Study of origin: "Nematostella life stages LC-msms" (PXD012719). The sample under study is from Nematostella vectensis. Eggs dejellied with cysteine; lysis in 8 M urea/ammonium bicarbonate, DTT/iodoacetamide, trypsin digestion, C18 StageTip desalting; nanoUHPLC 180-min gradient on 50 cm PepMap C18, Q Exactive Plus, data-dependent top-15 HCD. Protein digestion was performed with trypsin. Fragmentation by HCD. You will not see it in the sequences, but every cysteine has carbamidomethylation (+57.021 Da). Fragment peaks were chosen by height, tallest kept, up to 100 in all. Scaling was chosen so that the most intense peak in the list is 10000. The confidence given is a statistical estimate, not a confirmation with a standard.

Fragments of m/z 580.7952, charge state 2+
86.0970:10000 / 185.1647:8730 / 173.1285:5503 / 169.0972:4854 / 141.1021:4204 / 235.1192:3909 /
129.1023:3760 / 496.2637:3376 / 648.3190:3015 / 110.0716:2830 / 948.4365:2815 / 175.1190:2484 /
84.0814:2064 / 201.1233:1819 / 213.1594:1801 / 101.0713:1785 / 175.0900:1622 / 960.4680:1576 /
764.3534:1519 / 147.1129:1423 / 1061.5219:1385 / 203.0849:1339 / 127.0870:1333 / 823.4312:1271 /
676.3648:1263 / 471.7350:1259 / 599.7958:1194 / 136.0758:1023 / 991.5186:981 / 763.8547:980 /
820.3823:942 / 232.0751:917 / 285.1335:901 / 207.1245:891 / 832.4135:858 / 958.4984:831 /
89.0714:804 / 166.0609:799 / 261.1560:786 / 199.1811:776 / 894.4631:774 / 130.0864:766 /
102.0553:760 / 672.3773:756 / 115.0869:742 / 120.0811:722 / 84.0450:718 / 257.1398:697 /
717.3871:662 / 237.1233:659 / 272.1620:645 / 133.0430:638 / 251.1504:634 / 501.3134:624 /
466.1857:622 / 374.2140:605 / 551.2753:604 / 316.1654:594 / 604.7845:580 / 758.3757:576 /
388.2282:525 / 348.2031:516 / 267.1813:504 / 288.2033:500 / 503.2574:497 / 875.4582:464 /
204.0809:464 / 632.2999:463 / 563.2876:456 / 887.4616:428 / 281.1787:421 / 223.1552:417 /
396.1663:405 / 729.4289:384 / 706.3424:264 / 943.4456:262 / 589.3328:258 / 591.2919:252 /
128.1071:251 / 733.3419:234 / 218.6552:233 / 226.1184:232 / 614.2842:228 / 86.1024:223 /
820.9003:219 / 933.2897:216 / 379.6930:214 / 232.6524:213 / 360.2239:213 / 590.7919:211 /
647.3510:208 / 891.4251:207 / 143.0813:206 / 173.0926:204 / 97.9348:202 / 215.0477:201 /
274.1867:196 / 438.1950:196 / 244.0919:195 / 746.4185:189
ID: AMANTAQNALR
Est. probability: 95%
Molecular formula: C46H81N17O16S | Theoretical neutral mass: 1159.5768 Da | Error: -0.8 ppm | Explained intensity: 18% | Bond coverage: 5 of 10 | Stretches of unproven order: A1-M2, N4-T5, A6-A9
Peak annotations: 84.0450 -> immonium Q-17, 86.0970 -> immonium L/I, 101.0713 -> immonium Q, 175.0900 -> a2, 175.1190 -> y1, 203.0849 -> b2, 288.2033 -> y2, 672.3773 -> y6, 887.4616 -> y8, 958.4984 -> y9